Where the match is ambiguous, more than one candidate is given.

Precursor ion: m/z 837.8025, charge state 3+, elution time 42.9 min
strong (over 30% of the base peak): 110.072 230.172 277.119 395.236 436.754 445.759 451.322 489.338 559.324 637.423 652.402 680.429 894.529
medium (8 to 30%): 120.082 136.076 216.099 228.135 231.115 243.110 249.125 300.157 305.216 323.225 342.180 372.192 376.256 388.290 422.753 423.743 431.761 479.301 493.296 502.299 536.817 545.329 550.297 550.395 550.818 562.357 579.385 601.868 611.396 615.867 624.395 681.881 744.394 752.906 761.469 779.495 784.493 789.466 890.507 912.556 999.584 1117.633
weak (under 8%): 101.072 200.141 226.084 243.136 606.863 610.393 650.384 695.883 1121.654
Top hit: [+304.2071]-AIYHTLNLC[+57.0215]NIDVTQK[+304.2071], confident
Calculated mass: 2510.3812 Da | Error: +1.8 ppm | Intensity explained: 66% | Backbone bonds with an ion: 15 of 15 | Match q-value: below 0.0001 | Organism: Mus musculus | Stretches of unproven order: none
Peak labels:
451.322  y1
579.385  y2
680.429  y3
779.495  y4
894.529  y5
1121.654  y7
376.256  b1
489.338  b2
652.402  b3
789.466  b4
395.236  b4 2+
890.507  b5
445.759  b5 2+
502.299  b6 2+
1117.633  b7
559.324  b7 2+
615.867  b8 2+
695.883  b9 2+
752.906  b10 2+
562.357  y2-NH3
436.754  b5-H2O 2+
493.296  b6-H2O 2+
550.818  b7-NH3 2+
606.863  b8-H2O 2+
744.394  b10-NH3 2+
761.469  a4
200.141  internal LN-CO
228.135  internal LN
101.072  Q immonium
110.072  H immonium
136.076  Y immonium
305.216  cleaved tag

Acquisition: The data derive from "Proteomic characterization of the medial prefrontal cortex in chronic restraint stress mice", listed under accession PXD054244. This sample is of Mus musculus origin. Sample conditions: material: medial prefrontal cortex. Cleavage enzyme: trypsin. The measurements were made on Orbitrap Fusion Lumos.